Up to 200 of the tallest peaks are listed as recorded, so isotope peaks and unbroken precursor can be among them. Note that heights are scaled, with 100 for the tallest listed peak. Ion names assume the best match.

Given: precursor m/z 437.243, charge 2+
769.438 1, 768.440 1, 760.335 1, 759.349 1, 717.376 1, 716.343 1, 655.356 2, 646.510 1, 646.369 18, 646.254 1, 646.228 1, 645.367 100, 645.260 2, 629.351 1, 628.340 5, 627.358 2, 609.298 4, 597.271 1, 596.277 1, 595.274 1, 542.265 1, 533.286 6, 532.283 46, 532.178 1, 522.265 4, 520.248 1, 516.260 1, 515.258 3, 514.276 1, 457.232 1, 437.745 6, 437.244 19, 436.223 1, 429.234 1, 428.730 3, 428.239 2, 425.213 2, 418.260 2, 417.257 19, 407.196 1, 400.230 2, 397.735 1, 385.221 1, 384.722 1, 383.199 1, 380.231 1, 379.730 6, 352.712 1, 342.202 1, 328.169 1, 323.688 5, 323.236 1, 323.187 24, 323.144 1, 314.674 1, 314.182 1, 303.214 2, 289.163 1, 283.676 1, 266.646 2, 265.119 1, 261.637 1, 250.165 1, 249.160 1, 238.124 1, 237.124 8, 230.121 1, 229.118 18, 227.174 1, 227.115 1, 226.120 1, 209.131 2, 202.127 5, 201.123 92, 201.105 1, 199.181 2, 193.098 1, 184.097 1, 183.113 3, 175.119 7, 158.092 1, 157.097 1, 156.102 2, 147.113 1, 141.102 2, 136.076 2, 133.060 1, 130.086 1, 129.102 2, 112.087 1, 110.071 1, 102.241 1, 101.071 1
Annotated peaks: imm. R-NH3 = 112.087, y1-NH3 = 158.092, y1 = 175.119, IL-CO internal = 199.181, a2 = 201.123, a2 13C = 202.127, IL internal = 227.174, b2 = 229.118, b2 13C = 230.121, y4^2 = 266.646, y2 = 303.214, y5-H2O^2 = 314.182, y5-NH3^2 = 314.674, y5^2 = 323.187, y5^2 13C = 323.688, b3 = 342.202, y6^2 = 379.730, y6^2 13C = 380.231, y3-NH3 = 400.230, y3 = 417.257, y3 13C = 418.260, precursor-H2O^2 = 428.239, precursor-NH3^2 = 428.730, a4 = 429.234, precursor^2 = 437.244, precursor^2 13C = 437.745, b4 = 457.232, y4-H2O = 514.276, y4-NH3 = 515.258, y4-NH3 13C = 516.260, y4 = 532.283, y4 13C = 533.286, y5-H2O = 627.358, y5-NH3 = 628.340, y5 = 645.367, y5 13C = 646.369
First choice: DILDNKR
Confidence: 99%
PTMs: none; Molecular formula: C36H64N12O13; Monoisotopic mass: 872.4716 Da; Explained intensity: 86%; Bond coverage: 6 of 6; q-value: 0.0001; Protein: DNA topoisomerase (Amuc_0898, B2UQJ6); Protein positions: 367-373; Order not shown by the fragments: none

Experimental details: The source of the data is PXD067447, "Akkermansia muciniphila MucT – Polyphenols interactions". The sample derives from Akkermansia muciniphila ATCC BAA-835. The protease here was trypsin. Note that the data were acquired on Orbitrap Exploris 480 with HCD fragmentation.